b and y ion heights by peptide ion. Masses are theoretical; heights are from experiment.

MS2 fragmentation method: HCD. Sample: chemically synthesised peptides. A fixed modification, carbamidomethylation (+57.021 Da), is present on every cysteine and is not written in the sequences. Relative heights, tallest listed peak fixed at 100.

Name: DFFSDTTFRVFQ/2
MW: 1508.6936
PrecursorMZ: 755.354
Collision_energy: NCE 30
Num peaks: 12
147.076 46 y1
263.103 81 b2
294.145 32 y2
410.171 16 b3
549.314 32 y4
696.383 32 y5
898.478 63 y7
1013.505 51 y8
1100.537 100 y9
1117.495 25 b9
1216.563 28 b10
1247.605 25 y10

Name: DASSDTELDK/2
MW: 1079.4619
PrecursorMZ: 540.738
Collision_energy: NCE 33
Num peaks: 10
147.113 31 y1
187.071 97 b2
262.140 20 y2
274.103 14 b3
375.224 20 y3
504.266 7 y4
605.314 28 y5
720.341 37 y6
807.373 59 y7
894.405 100 y8

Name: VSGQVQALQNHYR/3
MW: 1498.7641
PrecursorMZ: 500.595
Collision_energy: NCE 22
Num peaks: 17
187.108 19 b2
338.182 1 y2
372.188 5 b4
415.717 2 y6^2+
451.236 4 y7^2+
471.256 2 b5
475.241 1 y3
515.265 13 y8^2+
564.799 23 y9^2+
589.284 2 y4
628.828 4 y10^2+
657.339 88 y11^2+
700.855 100 y12^2+
717.343 3 y5
830.427 2 y6
901.464 3 y7
1029.522 2 y8

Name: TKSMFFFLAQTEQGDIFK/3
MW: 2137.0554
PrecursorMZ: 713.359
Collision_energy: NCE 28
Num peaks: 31
147.113 18 y1
159.095 2 b3^2+
230.150 19 b2
294.181 24 y2
317.182 5 b3
371.683 1 b6^2+
407.265 14 y3
418.711 2 y7^2+
445.217 10 b7^2+
448.222 7 b4
469.235 8 y8^2+
501.760 12 b8^2+
522.292 7 y4
533.264 10 y9^2+
537.278 2 b9^2+
568.783 3 y10^2+
579.314 37 y5
595.291 16 b5
651.831 3 b11^2+
707.372 80 y6
742.359 37 b6
836.415 57 y7
866.406 3 b15^2+
889.428 71 b7
937.463 100 y8
1002.512 40 b8
1065.521 42 y9
1073.549 25 b9
1136.558 41 y10
1201.607 8 b10
1249.642 8 y11